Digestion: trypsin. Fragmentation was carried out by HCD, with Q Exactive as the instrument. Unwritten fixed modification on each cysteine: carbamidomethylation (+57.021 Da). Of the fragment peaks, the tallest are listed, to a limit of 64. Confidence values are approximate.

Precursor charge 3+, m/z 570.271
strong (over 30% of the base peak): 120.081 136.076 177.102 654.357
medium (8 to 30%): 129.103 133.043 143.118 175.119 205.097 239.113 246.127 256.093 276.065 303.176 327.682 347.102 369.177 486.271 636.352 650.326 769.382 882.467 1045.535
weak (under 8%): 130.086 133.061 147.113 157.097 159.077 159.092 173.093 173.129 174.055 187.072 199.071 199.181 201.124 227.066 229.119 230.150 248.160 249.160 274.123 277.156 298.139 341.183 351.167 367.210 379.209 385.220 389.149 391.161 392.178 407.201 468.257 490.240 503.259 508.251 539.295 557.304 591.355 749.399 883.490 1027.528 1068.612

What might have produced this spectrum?
GFADCIYLDPATHTK, probability 0.99

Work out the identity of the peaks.
y1: 147.11
y2: 248.16
y3: 385.22
y4: 486.27
y5: 557.30
y6: 654.36
y6(2+): 327.68
y7: 769.38
y8: 882.47
y9: 1045.54
b2: 205.10
b4: 391.16
y1-18: 129.10
y1-17: 130.09
y2-18: 230.15
y3-18: 367.21
y4-18: 468.26
y5-18: 539.30
y6-18: 636.35
y9-18: 1027.53
a2: 177.10
AD-28 internal: 159.08
AT internal: 173.09
AD internal: 187.07
LD-28 internal: 201.12
LD internal: 229.12
TH internal: 239.11
CI-28 internal: 246.13
IY-28 internal: 249.16
CI internal: 274.12
DC internal: 276.07
IY internal: 277.16
ADC internal: 347.10
DCI internal: 389.15
PATH internal: 407.20
PATHT internal: 508.25
F immonium: 120.08
C(cam) immonium: 133.04
Y immonium: 136.08

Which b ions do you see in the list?
b2 and b4.

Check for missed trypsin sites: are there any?
No site was missed.

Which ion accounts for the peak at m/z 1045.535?
The signal at m/z 1045.535 is annotated y9: the last 9 residues (YLDPATHTK), charge 1+.